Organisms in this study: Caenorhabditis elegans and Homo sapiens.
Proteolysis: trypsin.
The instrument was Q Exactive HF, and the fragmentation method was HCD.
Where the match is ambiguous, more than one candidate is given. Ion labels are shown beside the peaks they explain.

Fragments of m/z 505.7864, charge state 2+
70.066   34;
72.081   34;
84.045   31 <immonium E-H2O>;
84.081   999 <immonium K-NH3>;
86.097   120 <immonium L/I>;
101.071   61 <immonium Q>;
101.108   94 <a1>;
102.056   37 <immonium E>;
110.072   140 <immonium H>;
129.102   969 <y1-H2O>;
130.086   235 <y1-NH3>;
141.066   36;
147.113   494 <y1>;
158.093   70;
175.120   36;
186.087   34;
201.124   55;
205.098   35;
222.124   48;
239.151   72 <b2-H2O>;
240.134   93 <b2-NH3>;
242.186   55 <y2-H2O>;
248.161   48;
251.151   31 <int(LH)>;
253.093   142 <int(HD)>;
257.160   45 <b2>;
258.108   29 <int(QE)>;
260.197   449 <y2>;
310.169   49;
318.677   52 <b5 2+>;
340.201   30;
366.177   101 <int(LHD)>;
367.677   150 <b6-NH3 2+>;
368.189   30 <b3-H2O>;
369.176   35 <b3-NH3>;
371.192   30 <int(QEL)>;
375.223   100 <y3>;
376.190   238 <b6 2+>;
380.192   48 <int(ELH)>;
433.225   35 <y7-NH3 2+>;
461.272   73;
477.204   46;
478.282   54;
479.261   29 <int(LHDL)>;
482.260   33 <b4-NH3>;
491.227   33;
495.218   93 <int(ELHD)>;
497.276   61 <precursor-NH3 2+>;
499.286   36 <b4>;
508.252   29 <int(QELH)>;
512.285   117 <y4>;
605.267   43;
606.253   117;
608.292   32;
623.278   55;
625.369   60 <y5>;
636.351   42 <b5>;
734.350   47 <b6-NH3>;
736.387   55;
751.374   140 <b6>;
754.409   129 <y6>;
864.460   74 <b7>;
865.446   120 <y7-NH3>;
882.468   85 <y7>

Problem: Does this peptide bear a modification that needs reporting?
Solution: No, none to report.

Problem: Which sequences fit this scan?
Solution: KQELHDLK
Confidence: near certain